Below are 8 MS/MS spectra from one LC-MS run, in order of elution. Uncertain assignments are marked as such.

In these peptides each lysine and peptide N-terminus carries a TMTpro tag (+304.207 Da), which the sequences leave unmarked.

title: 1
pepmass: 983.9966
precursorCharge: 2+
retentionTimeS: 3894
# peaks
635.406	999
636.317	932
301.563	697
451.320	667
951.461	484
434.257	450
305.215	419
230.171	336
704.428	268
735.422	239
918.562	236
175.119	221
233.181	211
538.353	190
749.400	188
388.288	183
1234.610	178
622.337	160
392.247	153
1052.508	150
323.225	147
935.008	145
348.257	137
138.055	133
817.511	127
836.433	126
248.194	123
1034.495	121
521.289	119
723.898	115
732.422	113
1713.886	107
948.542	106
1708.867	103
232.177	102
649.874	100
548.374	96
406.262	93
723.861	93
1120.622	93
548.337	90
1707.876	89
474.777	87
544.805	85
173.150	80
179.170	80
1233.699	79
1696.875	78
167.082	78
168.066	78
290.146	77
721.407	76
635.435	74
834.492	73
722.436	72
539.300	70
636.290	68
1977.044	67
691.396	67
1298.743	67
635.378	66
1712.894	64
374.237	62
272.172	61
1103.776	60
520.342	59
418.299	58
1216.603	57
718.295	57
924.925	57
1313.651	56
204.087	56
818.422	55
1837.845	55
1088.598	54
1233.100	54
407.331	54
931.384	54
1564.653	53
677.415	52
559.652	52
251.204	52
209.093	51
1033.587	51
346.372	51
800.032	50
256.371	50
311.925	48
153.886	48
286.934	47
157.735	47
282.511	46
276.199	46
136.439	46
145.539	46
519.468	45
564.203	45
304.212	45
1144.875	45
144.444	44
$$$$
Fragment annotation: y1 +K 451.32, y2 +S 538.35, y3 +P 635.41, y10²⁺ 723.86, b1 +E 434.26, b2 +S 521.29, b3 +D 636.32, b4 +L 749.40, b5 +S 836.43, b6 +D 951.46, b7 +T 1052.51, y2-H2O 520.34, y4-H3PO4 704.43, y5-H3PO4 817.51, y6-H3PO4 918.56, y7-H3PO4 1033.59, y8-H3PO4 1120.62, y9-H3PO4 1233.70, b5-H2O 818.42, b7-H2O 1034.50, b9-H3PO4 1234.61, a1 406.26, a4 721.41, precursor-H3PO4²⁺ 935.01, intact tag 305.22
Candidate: ESDLSDTLS[Phospho]PSK
Estimated probability: 99%
Elemental formula: C68[13C]14H138N15[15N]4O33P; Backbone bonds with an ion: 10 of 11; Source protein: Sarcolemmal membrane-associated protein (Slmap, Q3URD3); Residues: 461-472

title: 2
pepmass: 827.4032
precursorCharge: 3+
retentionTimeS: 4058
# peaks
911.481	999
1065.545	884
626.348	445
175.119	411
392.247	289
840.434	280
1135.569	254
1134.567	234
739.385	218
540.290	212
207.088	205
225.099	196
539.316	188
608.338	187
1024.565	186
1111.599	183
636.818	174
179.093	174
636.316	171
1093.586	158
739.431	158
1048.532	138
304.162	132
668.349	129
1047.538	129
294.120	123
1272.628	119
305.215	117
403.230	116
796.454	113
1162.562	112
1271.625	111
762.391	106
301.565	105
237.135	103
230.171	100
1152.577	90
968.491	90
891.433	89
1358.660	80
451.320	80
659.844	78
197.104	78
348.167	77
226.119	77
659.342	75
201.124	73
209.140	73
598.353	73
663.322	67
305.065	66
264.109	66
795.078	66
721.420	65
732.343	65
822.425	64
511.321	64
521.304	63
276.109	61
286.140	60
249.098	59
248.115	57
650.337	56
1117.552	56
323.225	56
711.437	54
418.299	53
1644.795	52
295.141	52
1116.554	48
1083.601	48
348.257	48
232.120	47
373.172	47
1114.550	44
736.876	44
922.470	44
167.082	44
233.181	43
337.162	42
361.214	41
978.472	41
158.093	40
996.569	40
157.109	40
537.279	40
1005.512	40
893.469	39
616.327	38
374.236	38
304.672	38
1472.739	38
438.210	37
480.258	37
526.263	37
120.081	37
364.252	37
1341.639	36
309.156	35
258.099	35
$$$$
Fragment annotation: y1 +R 175.12, y2 +E 304.16, y3 +V 403.23, y4 +H 540.29, y5 +Q 668.35, y6 +A 739.39, y7 +T 840.43, y8 +Q 968.49, y9 +P 1065.55, b1 +S 392.25, b2 +F 539.32, b3 +S 626.35, b4 +L 739.43, b5 +G 796.45, b6 +D 911.48, b7 +L 1024.57, b8 +S 1111.60, y1-H2O 157.11, y1-NH3 158.09, y5-H2O 650.34, y7-H2O 822.43, y9-H2O 1047.54, y10-H3PO4 1134.57, y11-H3PO4 1271.63, y11-H3PO4²⁺ 636.32, y12-H3PO4 1358.66, b2-H2O 521.30, b3-H2O 608.34, b4-H2O 721.42, b6-H2O 893.47, b8-H2O 1093.59, b10-H3PO4²⁺ 659.34, a1 364.25, a2 511.32, a3 598.35, a4 711.44, a7 996.57, a8 1083.60, internal SH-CO 197.10, internal SL 201.12, internal SH-H2O 207.09, internal HV-CO 209.14, internal SH 225.10, internal PQ 226.12, internal HV 237.14, internal LGD 286.14, internal HS[Phospho] 305.07, internal AQH 337.16, internal SLGD 373.17, internal TAQH 438.21, internal PQTAQ 526.26, internal PQTAQH 663.32, imm(F) 120.08, intact tag 305.22, y11-H3PO4²⁺+i 636.82, b10-H3PO4²⁺+i 659.84, y9-H2O+i 1048.53, y10-H3PO4+i 1135.57, y11-H3PO4+i 1272.63
Candidate: SFSLGDLSHS[Phospho]PQTAQHVER
Estimated probability: 99%
Elemental formula: C97[13C]7H164N29[15N]2O37P; Backbone bonds with an ion: 17 of 18; Source protein: Coiled-coil domain-containing protein 177 (Ccdc177, Q3UHB8); Residues: 301-319

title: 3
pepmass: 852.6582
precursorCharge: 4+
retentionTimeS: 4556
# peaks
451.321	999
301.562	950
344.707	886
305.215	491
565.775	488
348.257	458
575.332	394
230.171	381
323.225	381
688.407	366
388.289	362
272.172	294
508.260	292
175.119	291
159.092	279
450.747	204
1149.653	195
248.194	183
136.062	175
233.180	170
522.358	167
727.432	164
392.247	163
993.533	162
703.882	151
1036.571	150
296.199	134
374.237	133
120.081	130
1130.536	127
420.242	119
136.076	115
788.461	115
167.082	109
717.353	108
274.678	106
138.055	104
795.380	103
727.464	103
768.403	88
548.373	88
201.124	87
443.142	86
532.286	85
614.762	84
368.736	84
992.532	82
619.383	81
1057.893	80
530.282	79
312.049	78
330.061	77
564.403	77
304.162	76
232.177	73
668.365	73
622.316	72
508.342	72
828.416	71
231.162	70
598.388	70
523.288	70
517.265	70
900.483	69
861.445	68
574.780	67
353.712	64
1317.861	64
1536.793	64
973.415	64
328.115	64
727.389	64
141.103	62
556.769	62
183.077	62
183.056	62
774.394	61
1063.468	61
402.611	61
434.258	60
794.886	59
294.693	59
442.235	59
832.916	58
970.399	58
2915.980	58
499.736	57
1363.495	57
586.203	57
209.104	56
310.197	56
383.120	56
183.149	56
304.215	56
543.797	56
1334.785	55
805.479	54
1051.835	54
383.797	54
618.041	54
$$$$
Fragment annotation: y1 +K 451.32, y2²⁺ +R 304.22, y3²⁺ +E 368.74, y6 +GNE 1036.57, y7 +L 1149.65, y7²⁺ 575.33, y9²⁺ +AD 668.37, y10²⁺ +A 703.88, y11²⁺ +E 768.40, y12²⁺ +W 861.45, b1²⁺ +R 231.16, b2²⁺ +S 274.68, b3 +A 619.38, b3²⁺ 310.20, b6²⁺ +S[Phospho]PD 499.74, b8²⁺ +DD 614.76, b4-H3PO4 688.41, b4-H3PO4²⁺ 344.71, b6-H3PO4 900.48, b6-H3PO4²⁺ 450.75, b7-H3PO4²⁺ 508.26, b8-H3PO4 1130.54, b8-H3PO4²⁺ 565.78, b9-H3PO4²⁺ 622.32, b13-H3PO4²⁺ 794.89, b17-H2O²⁺ 1063.47, internal PDD 328.12, internal PDDD 443.14, imm(W) 159.09, intact tag 305.22, b13-H3PO4²⁺+i 795.38
Candidate: RSAS[Phospho]PDDDLGSSNWEAADLGNEERK
Estimated probability: 99%
Elemental formula: C126[13C]14H222N37[15N]4O55P; Backbone bonds with an ion: 14 of 24; Source protein: Small acidic protein (Smap, Q9R0P4); Residues: 14-38

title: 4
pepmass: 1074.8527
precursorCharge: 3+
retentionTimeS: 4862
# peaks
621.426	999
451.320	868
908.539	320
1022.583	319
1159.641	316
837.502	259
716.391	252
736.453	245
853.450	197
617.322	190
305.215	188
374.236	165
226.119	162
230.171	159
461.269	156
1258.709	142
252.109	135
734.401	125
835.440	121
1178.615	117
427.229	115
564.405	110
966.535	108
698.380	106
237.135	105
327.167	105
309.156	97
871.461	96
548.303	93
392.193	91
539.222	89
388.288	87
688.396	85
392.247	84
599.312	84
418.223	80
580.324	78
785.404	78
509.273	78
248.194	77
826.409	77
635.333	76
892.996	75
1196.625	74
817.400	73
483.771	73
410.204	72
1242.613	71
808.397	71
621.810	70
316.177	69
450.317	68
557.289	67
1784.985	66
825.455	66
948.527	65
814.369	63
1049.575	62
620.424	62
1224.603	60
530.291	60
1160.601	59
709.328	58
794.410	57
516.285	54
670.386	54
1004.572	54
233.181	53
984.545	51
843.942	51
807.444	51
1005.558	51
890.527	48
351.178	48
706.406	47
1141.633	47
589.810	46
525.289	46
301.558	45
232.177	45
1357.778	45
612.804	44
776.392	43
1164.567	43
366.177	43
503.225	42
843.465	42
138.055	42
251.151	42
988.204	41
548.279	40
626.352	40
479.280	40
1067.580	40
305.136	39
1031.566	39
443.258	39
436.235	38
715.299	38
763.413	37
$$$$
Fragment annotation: y1 +K 451.32, y2 +I 564.41, y3 +G 621.43, y4 +D 736.45, y5 +T 837.50, y6 +A 908.54, y7 +N 1022.58, y8 +H 1159.64, y8²⁺ 580.32, y9 +V 1258.71, y10 +V 1357.78, b1 +S 392.25, b2 +S 479.28, y6-H2O 890.53, y7-H2O 1004.57, y7-NH3 1005.56, y8-H2O 1141.63, y10-H2O²⁺ 670.39, b2-H2O 461.27, b3-H3PO4 548.30, b4-H3PO4 635.33, b4-H2O 715.30, b5-H3PO4 734.40, b5-H2O 814.37, b6-H3PO4 871.46, b6-H3PO4²⁺ 436.24, b7-H3PO4 984.55, internal PQ 226.12, internal VH 237.14, internal HL 251.15, internal HN 252.11, internal VHN 351.18, intact tag 305.22
Candidate: SSS[Phospho]SVHLM[Oxidation]EPQT[Phospho]TVVHNATDGIK
Estimated probability: 35%
Other contenders: SSS[Phospho]SVHLM[Oxidation]EPQTT[Phospho]VVHNATDGIK 25%; SS[Phospho]SSVHLM[Oxidation]EPQT[Phospho]TVVHNATDGIK 10%; SSSS[Phospho]VHLM[Oxidation]EPQT[Phospho]TVVHNATDGIK 10%
Same sequence; the site is what is uncertain.

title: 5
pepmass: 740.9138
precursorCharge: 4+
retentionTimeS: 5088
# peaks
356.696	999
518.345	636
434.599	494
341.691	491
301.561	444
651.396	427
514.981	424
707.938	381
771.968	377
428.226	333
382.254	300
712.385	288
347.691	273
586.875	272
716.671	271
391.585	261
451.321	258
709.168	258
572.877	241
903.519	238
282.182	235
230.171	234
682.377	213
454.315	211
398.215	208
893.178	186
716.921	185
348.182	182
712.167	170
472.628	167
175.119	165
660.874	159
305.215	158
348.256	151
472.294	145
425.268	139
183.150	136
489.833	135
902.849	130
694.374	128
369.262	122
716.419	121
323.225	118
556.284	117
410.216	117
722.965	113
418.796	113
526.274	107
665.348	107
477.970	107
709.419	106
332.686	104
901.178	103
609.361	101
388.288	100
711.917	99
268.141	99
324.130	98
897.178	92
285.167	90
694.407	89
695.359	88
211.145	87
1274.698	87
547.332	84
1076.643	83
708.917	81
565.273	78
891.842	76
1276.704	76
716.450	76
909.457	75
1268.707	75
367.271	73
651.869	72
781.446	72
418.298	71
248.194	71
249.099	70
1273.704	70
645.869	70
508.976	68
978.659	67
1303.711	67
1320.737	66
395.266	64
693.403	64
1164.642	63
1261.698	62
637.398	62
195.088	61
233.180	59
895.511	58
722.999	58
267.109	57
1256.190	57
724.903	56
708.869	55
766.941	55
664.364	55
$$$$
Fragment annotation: y1 +R 175.12, b1²⁺ +K 369.26, b2²⁺ +V 418.80, b3²⁺ +A 454.32, b4 +A 978.66, b4²⁺ 489.83, b5²⁺ +G 518.35, b6²⁺ +H 586.88, b6³⁺ 391.59, b7²⁺ +E 651.40, b7³⁺ 434.60, b8²⁺ +L 707.94, b8³⁺ 472.29, b9²⁺ +Q 771.97, b9³⁺ 514.98, b10³⁺ +P 547.33, y4-H3PO4 428.23, y6-H3PO4 712.39, y6-H3PO4²⁺ 356.70, y12-H3PO4 1320.74, y12-H3PO4²⁺ 660.87, y13-H3PO4²⁺ 724.90, y14-H3PO4²⁺ 781.45, precursor-H3PO4⁴⁺ 716.42, internal PL-CO 183.15, internal GH 195.09, internal PL 211.15, internal HE-H2O 249.10, internal HE 267.11, internal PLA 282.18, internal QR 285.17, internal GHE 324.13, internal PLAI 395.27, internal PLAIVD 609.36, intact tag 305.22, b8³⁺+i 472.63, precursor-H3PO4⁴⁺+i 716.67, precursor-H3PO4⁴⁺+2i 716.92
Candidate: KVAAGHELQPLAIVDQRPS[Phospho]SR
Estimated probability: 50%
Other contenders: KVAAGHELQPLAIVDQRPSS[Phospho]R 45%
Same sequence; the site is what is uncertain.
Source protein: Gap junction alpha-1 protein (Gja1, P23242); Residues: 346-366

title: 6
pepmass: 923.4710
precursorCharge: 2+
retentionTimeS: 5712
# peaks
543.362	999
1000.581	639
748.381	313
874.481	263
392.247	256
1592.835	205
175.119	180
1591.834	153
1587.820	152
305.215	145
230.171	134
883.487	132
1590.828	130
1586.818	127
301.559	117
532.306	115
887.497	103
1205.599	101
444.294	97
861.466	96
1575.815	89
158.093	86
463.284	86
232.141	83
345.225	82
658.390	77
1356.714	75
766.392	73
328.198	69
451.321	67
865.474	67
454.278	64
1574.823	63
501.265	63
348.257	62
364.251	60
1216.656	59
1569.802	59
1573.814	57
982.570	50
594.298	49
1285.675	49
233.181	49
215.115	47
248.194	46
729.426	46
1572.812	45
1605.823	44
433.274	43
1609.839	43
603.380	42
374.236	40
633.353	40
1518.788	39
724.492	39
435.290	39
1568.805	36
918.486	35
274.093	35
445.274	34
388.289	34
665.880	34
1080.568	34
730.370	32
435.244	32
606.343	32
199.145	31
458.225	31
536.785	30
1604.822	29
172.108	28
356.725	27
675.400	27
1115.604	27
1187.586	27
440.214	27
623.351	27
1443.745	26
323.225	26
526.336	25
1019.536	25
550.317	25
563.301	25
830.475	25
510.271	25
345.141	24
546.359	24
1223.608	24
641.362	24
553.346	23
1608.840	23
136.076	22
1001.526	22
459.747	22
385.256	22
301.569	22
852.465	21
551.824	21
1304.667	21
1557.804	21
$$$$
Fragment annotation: y1 +R 175.12, y2 +G 232.14, y3 +L 345.23, y4 +V 444.29, y5 +V 543.36, y6 +D 658.39, y7 +A 729.43, y8 +T 830.48, y9 +G 887.50, y10 +L 1000.58, y11 +D 1115.60, y12 +T 1216.66, b1 +S 392.25, b2 +A 463.28, y1-NH3 158.09, y2-NH3 215.12, y3-NH3 328.20, y5-NH3 526.34, y6-NH3 641.36, y9-H2O²⁺ 435.24, y10-H2O 982.57, y13-H3PO4 1285.68, y14-H3PO4 1356.71, b2-H2O 445.27, b3-H3PO4 532.31, b4-H3PO4 633.35, b5-H3PO4 748.38, b6-H3PO4 861.47, b7-H3PO4 918.49, b8-H3PO4 1019.54, b10-H3PO4 1205.60, b11-H3PO4 1304.67, a1 364.25, a2 435.29, precursor-H3PO4²⁺ 874.48, internal VV 199.15, internal GTAD 345.14, intact tag 305.22
Candidate: SAS[Phospho]TDLGTADVVLGR
Estimated probability: 85%
Other contenders: SAST[Phospho]DLGTADVVLGR 15%
Same sequence; the site is what is uncertain.
Elemental formula: C68[13C]7H130N19[15N]2O30P; Backbone bonds with an ion: 14 of 14; Source protein: R3H domain-containing protein 2 (R3hdm2, Q80TM6); Residues: 921-935

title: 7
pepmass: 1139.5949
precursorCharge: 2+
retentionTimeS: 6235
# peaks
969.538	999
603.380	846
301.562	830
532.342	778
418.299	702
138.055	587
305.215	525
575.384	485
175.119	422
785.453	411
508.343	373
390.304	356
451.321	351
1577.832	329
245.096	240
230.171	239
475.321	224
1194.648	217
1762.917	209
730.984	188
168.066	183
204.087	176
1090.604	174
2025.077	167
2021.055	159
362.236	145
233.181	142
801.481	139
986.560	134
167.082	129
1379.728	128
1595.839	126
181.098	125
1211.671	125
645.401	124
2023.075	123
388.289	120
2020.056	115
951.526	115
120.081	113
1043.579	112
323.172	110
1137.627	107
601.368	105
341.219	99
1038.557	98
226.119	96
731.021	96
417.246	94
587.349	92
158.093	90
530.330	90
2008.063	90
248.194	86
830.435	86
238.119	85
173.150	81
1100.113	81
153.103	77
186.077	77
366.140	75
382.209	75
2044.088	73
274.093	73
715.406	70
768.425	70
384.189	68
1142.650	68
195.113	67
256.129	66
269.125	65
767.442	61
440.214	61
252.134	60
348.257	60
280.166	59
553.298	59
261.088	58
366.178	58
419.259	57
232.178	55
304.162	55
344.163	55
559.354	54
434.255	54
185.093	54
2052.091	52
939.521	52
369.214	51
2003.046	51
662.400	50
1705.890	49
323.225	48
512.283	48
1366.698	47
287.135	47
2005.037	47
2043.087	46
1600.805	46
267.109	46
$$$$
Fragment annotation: y1 +R 175.12, y2 +E 304.16, y3 +L 417.25, y4 +I 530.33, y5 +A 601.37, y7 +PS 785.45, y9 +PS 969.54, b1 +L 418.30, b2 +G 475.32, b3 +G 532.34, b4 +A 603.38, b6 +PT 801.48, b8 +GQ 986.56, b9 +G 1043.58, b10 +V 1142.65, y1-NH3 158.09, y2-NH3 287.14, y7-H2O 767.44, y7-NH3 768.43, y9-H2O 951.53, y10-H3PO4 1038.56, y11-H3PO4 1137.63, y12-H3PO4 1194.65, y14-H3PO4 1379.73, y16-H3PO4 1577.83, y18-H3PO4 1705.89, y19-H3PO4 1762.92, b11-H3PO4 1211.67, a1 390.30, a4 575.38, precursor-H3PO4²⁺ 1090.60, internal PS-H2O 167.08, internal PS 185.09, internal GAP 226.12, internal PTG-H2O 238.12, internal PTG 256.13, internal PSAI 369.21, internal PTGQ 384.19, internal PSPSA 440.21, internal PSPSAI 553.30, intact tag 305.22
Candidate: LGGAPTGQGVS[Phospho]PSPSAILER
Estimated probability: 95%
Elemental formula: C89[13C]7H162N25[15N]2O34P; Backbone bonds with an ion: 15 of 19; Source protein: SRC kinase signaling inhibitor 1 (Srcin1, Q9QWI6); Residues: 420-439

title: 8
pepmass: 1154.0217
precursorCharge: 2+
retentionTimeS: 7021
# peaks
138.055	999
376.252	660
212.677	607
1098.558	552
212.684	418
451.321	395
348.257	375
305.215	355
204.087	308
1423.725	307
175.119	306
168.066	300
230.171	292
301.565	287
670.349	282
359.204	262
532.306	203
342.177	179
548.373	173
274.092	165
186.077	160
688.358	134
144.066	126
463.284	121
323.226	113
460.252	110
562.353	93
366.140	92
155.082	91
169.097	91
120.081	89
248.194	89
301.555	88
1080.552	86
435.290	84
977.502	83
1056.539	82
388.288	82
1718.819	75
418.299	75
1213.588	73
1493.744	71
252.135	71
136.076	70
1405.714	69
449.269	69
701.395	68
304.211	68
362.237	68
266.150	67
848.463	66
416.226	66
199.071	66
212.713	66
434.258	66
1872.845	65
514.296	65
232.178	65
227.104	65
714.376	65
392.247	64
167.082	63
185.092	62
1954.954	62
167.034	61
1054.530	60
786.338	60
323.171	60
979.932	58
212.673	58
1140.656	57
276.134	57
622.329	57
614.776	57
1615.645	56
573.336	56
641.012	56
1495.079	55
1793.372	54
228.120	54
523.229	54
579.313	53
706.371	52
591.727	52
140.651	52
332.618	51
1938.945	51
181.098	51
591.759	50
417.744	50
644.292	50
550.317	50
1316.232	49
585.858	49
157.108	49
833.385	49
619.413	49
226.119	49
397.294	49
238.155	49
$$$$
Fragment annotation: y1 +R 175.12, y3 +PS 359.20, y4 +T 460.25, y5 +L 573.34, y6 +Q 701.40, y7 +F 848.46, y9 +YS 1098.56, y10 +D 1213.59, y12 +PL 1423.73, b1 +A 376.25, b2 +S 463.28, b3 +S 550.32, y1-H2O 157.11, y3-NH3 342.18, y9-H2O 1080.55, y12-H2O 1405.71, b3-H2O 532.31, b5-H3PO4 786.34, a1 348.26, a2 435.29, imm(F) 120.08, imm(Y) 136.08, intact tag 305.22
Candidate: ASSS[Phospho]S[Phospho]PLDYSFQLTPSR
Estimated probability: 90%
Other contenders: ASS[Phospho]SS[Phospho]PLDYSFQLTPSR 5%
Same sequence; the site is what is uncertain.
Elemental formula: C88[13C]7H150N22[15N]2O38P2; Backbone bonds with an ion: 12 of 16; Source protein: Serine/threonine-protein kinase PAK 5 (Pak5, Q8C015); Residues: 222-238

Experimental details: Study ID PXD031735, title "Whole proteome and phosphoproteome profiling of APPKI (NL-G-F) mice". This sample is of Mus musculus origin. Experimental condition: material: brain. The digest was prepared with trypsin. Instrument: Q Exactive HF, HCD.